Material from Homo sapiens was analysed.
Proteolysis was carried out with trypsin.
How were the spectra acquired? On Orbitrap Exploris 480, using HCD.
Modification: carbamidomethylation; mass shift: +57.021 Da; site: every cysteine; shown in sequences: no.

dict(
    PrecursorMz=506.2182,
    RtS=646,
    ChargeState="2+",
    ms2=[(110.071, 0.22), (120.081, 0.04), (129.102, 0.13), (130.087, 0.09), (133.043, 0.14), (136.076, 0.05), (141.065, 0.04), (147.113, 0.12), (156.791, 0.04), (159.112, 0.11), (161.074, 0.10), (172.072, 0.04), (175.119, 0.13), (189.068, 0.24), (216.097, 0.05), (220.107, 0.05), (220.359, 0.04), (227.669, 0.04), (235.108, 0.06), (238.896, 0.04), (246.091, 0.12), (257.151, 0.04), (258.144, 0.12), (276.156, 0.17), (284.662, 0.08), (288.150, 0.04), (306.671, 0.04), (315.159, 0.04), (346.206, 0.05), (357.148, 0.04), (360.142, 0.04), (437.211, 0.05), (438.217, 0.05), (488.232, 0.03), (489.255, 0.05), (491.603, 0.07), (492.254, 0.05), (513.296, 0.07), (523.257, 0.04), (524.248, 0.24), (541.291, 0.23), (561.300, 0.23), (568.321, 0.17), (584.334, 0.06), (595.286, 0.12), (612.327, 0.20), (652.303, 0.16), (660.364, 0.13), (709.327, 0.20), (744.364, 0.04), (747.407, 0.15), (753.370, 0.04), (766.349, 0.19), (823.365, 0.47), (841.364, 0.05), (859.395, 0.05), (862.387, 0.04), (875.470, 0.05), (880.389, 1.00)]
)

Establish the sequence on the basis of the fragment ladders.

The precursor ion at m/z 506.2182 carries charge 2+, so its neutral mass is 1010.422 Da.

y ladder (C-terminus first), start = water + proton (19.018):
y1 175.119: +156.101 = R
y3 437.211: +262.092 = a gap, perhaps D + F, or M + M
y4 524.248: +87.037 = S
y5 595.286: +71.038 = A
y6 652.303: +57.017 = G
y7 709.327: +57.024 = G
y8 766.349: +57.022 = G
y9 823.365: +57.016 = G
y10 880.389: +57.024 = G
The whole peptide (MH+) lies 131.04 above the last y ion, matching M

b-ion ladder, read starting at the N-terminus, from a single proton (1.007):
b2 189.068: +188.061 = a gap, perhaps G + M, or S + T
b3 246.091: +57.023 = G

Combined: MGGGGGAS[gap 262.092]R. These steps give only the mass of each gap.

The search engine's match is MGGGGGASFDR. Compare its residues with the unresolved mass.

FD accounts for the 262.092 gap (calc. 262.095).
Calculated mass 1010.424 Da; observed 1010.422 Da.

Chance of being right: 0.99
Fragment assignments: 880.39: y10, 823.37: y9, 524.25: y4, 189.07: b2, 709.33: y7, 766.35: y8, 652.30: y6, 175.12: y1, 595.29: y5, 246.09: b3, 161.07: a2, 235.11: int(SF), 437.21: y3, 216.10: int(GAS), 172.07: int(GGG), 862.39: y10-H2O, 120.08: immonium F